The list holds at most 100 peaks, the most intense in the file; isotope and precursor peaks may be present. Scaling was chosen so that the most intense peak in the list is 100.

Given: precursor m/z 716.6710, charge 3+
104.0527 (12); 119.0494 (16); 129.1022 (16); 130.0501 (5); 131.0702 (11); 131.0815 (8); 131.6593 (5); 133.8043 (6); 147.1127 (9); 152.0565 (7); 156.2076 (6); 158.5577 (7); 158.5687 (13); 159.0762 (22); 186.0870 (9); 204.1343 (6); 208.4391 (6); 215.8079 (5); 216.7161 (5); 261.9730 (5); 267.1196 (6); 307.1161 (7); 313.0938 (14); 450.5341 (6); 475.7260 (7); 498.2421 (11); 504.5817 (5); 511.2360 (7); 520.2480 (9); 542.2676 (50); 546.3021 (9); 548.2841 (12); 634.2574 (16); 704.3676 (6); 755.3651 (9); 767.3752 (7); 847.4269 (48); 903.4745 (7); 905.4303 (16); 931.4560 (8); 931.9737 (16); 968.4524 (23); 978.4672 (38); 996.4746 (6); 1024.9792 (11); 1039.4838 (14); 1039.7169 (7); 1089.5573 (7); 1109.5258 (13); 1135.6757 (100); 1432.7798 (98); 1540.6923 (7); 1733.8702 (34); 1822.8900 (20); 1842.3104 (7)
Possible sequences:
- GREAQPAGNSAMMDALAAAMGK, probability 90%
PTMs: none
Chemical formula: C86H146N28O30S3
Calculated monoisotopic mass: 2146.9922 Da
Precursor mass error: -0.5 ppm
Cleavages seen: 9 of 21
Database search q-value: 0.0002
Source protein: Protein YhgF (yhgF, P46837)
Position in protein: 750-771
Taxon: Escherichia coli
Order taken from the database: G1-Q5, P6-G8, N9-S10, D14-L16, A17-M20
Peaks accounted for: immonium M at 104.0527 | y1-18 at 129.1022 | y1 at 147.1127 | y2 at 204.1343 | b10-18^2 at 475.7260 | b11-18^2 at 511.2360 | b11^2 at 520.2480 | b5 at 542.2676 | y6 at 548.2841 | b8 at 767.3752 | y9 at 847.4269 | b10 at 968.4524 | y10 at 978.4672 | b11 at 1039.4838 | y11 at 1109.5258

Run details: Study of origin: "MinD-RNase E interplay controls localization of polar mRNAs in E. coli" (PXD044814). Sample source (organism): Escherichia coli. Recorded for this sample: strain: chi1488 (minicell-producing); material: minicells (cell poles); extract: anti-GFP pull-down of MS2-GFP-bound RNA, on-bead tryptic digest. Proteolytic enzyme: trypsin. Instrument = Q Exactive Plus. Fragment m/z values are singly charged equivalents where a charge could be assigned, and as recorded otherwise.